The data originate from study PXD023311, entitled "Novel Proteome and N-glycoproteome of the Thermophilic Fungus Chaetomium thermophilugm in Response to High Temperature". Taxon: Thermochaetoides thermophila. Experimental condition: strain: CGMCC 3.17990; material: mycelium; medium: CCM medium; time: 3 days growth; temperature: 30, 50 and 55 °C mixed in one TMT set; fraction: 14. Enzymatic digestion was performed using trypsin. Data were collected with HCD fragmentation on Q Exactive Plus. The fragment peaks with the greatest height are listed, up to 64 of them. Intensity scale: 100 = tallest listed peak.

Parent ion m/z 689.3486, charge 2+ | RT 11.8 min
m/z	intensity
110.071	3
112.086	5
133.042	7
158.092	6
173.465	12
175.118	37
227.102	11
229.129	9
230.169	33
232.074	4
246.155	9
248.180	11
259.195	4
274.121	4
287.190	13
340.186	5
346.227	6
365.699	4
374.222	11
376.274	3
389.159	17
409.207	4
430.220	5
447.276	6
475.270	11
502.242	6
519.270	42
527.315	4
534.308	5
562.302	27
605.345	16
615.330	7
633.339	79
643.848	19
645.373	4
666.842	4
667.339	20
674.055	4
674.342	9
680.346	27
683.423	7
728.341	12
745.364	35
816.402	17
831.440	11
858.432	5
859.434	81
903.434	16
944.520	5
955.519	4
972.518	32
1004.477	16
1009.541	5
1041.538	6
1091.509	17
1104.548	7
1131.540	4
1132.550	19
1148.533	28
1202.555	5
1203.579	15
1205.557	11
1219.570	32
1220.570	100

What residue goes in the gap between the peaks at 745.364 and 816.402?
Taking the difference yields 71.038, in agreement with alanine (A), residue mass 71.037.

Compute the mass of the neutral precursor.
1376.683 Da, from (m/z − 1.00728) × 2.

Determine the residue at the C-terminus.
Arginine, R.

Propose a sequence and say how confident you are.
[TMT6plex]-GSTSAPELC[Carbamidomethyl]AR
Est. probability: 99%

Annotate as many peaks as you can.
  112.086 immonium R-NH3
  133.042 immonium C(cam)
  158.092 y1-NH3
  175.118 y1
  227.102 internal PE
  229.129 y2-NH3
  230.169 tag ion
  232.074 internal C[Carbamidomethyl]A
  246.155 y2
  259.195 a1
  274.121 internal LC[Carbamidomethyl]
  287.190 b1
  340.186 internal PEL
  346.227 a2
  374.222 b2
  389.159 y3-NH3
  447.276 a3
  475.270 b3
  502.242 y4-NH3
  519.270 y4
  534.308 a4
  562.302 b4
  605.345 a5
  615.330 b5-H2O
  633.339 b5
  680.346 p-H2O 2+
  728.341 y6-NH3
  745.364 y6
  816.402 y7
  831.440 a7
  859.434 b7
  903.434 y8
  944.520 a8
  972.518 b8
  1004.477 y9
  1091.509 y10
  1104.548 a9
  1132.550 b9
  1203.579 b10

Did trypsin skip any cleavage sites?
There are none.

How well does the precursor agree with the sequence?
Referenced to the computed m/z of 689.3533, the error is -6.9 ppm.

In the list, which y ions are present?
y1, y2, y4, y6, y7, y8, y9 and y10.

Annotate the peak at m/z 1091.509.
That's y10 at m/z 1091.509, in other words the last 10 residues (STSAPELCAR), charge 1+.